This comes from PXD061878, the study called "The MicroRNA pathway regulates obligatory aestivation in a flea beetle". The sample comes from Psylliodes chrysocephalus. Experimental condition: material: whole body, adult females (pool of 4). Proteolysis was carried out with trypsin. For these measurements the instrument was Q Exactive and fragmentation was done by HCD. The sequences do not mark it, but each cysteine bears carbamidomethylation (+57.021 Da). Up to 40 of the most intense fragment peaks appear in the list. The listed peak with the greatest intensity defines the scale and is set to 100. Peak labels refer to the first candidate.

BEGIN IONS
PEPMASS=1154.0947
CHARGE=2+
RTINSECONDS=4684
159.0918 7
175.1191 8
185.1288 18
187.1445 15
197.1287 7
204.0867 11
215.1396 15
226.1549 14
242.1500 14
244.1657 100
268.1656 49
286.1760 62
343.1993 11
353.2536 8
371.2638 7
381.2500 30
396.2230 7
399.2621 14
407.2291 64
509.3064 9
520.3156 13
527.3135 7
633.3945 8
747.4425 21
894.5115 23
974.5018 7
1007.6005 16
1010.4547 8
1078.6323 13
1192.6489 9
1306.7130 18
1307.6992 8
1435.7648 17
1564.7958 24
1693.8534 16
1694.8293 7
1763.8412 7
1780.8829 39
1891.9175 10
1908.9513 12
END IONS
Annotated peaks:
* 244.1657 = y2 +PK
* 407.2291 = y3 +Y
* 520.3156 = y4 +L
* 633.3945 = y5 +L
* 747.4425 = y6 +N
* 894.5115 = y7 +F
* 1007.6005 = y8 +L
* 1078.6323 = y9 +A
* 1306.7130 = y11 +NN
* 1435.7648 = y12 +E
* 1564.7958 = y13 +E
* 1693.8534 = y14 +E
* 1780.8829 = y15 +S
* 1908.9513 = y16 +Q
* 185.1288 = b2 +AL
* 286.1760 = b3 +T
* 399.2621 = b4 +I
* 527.3135 = b5 +Q
* 226.1549 = y2-H2O
* 1763.8412 = y15-NH3
* 1891.9175 = y16-NH3
* 268.1656 = b3-H2O
* 381.2500 = b4-H2O
* 509.3064 = b5-H2O
* 371.2638 = a4
* 187.1445 = internal-LT-CO
* 197.1287 = internal-LT-H2O
* 215.1396 = internal-LT
* 242.1500 = internal-IQ
* 343.1993 = internal-TIQ
Top hit: ALTIQSEEENNALFNLLYPK
Est. probability: 99%
Modifications: none
Molecular formula: C104H163N25O34
Explained intensity: 89%
Source protein: C-type lectin domain-containing protein (PSYICH_LOCUS7453, A0A9P0CV82)
Residues: 71-90
Observed mass: 2306.175 Da
Residues the ladder does not order: A1-L2, P19-K20